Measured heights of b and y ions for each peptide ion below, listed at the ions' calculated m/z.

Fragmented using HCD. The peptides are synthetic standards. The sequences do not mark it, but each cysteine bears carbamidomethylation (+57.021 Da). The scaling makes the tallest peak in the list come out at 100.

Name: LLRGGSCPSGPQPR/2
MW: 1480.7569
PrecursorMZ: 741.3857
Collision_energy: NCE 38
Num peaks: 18
175.119 19 y(1)
227.175 14 b(2)
272.172 40 y(2)
383.277 25 b(3)
497.283 13 y(4)
554.305 14 y(5)
584.352 5 b(6)
628.302 14 y(12)++
641.337 7 y(6)
684.844 10 y(13)++
738.389 62 y(7)
744.382 33 b(7)
898.420 20 y(8)
928.467 21 b(9)
985.488 61 b(10)
1042.474 17 y(10)
1099.495 100 y(11)
1210.600 35 b(12)

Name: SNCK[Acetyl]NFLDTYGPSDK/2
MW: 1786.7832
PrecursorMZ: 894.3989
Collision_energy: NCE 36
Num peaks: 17
147.113 7 y(1)
202.082 22 b(2)
262.140 17 y(2)
349.172 10 y(3)
362.113 16 b(3)
446.225 56 y(4)
503.246 100 y(5)
532.218 6 b(4)
646.261 1 b(5)
666.309 34 y(6)
767.357 34 y(7)
793.330 3 b(6)
882.384 34 y(8)
995.468 23 y(9)
1142.536 16 y(10)
1256.579 17 y(11)
1426.685 3 y(12)

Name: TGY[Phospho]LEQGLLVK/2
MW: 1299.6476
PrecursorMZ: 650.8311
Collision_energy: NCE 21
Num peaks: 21
147.113 78 y(1)
159.076 25 b(2)
246.181 45 y(2)
359.265 59 y(3)
402.106 100 b(3)
472.349 10 y(4)
515.190 50 b(4)
529.371 66 y(5)
571.797 22 y(9)++
600.307 36 y(10)++
644.233 51 b(5)
657.429 65 y(6)
772.291 32 b(6)
786.472 78 y(7)
829.313 3 b(7)
899.556 77 y(8)
942.397 37 b(8)
1055.481 37 b(9)
1142.586 39 y(9)
1154.549 49 b(10)
1199.607 3 y(10)

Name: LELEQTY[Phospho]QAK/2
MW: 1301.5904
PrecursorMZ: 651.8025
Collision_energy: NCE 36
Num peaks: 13
147.113 19 y(1)
218.150 10 y(2)
243.134 100 b(2)
346.208 12 y(3)
356.218 8 b(3)
485.261 1 b(4)
530.739 1 y(8)++
589.238 24 y(4)
690.286 41 y(5)
818.344 7 y(6)
947.387 21 y(7)
1060.471 27 y(8)
1189.514 2 y(9)

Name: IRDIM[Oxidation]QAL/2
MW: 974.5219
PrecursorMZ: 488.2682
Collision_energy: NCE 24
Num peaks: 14
132.102 38 y(1)
203.139 35 y(2)
270.192 4 b(2)
323.173 20 b(5)++
331.198 7 y(3)
385.219 4 b(3)
387.202 100 b(6)++
422.721 91 b(7)++
478.233 4 y(4)
498.303 15 b(4)
645.339 53 b(5)
773.397 82 b(6)
844.435 53 b(7)
862.445 3 y(7)